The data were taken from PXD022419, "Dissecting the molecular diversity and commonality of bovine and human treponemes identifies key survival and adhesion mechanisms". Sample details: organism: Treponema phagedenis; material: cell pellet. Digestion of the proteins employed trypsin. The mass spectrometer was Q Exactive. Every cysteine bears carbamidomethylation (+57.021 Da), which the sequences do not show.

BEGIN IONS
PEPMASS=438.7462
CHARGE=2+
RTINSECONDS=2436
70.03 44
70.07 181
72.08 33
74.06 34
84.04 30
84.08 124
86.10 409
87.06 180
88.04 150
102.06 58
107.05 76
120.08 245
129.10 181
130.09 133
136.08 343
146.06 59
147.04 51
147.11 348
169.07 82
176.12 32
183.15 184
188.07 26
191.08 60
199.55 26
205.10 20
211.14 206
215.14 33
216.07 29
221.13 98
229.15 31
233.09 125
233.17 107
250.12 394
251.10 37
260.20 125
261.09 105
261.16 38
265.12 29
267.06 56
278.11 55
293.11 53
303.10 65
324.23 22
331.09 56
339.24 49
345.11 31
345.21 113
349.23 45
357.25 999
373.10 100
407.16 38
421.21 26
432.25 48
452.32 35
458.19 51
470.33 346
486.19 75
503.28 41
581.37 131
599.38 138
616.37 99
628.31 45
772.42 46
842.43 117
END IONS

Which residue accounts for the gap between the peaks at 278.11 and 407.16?
Difference 129.05, in line with glutamate (E) (residue mass 129.04).

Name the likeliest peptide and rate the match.
NYEIPLK - 99%

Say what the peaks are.
147.11 y1 | 260.20 y2 | 357.25 y3 | 470.33 y4 | 599.38 y5 | 278.11 b2 | 407.16 b3 | 129.10 y1-H2O | 130.09 y1-NH3 | 339.24 y3-H2O | 452.32 y4-H2O | 581.37 y5-H2O | 261.09 b2-NH3 | 87.06 a1 | 250.12 a2 | 183.15 int(IP-CO) | 211.14 int(IP) | 265.12 int(YE-CO) | 293.11 int(YE) | 324.23 int(IPL) | 70.07 Imm-P | 84.04 Imm-E-H2O | 84.08 Imm-K-NH3 | 86.10 Imm-L/I | 102.06 Imm-E | 136.08 Imm-Y

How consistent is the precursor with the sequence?
Against the calculated m/z of 438.7449, the error is +2.9 ppm.

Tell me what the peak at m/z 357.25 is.
The signal at m/z 357.25 is annotated y3: the last 3 residues (PLK), charge 1+.

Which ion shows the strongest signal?
m/z 357.25 is due to y3, that is, the last 3 residues (PLK), charge 1+.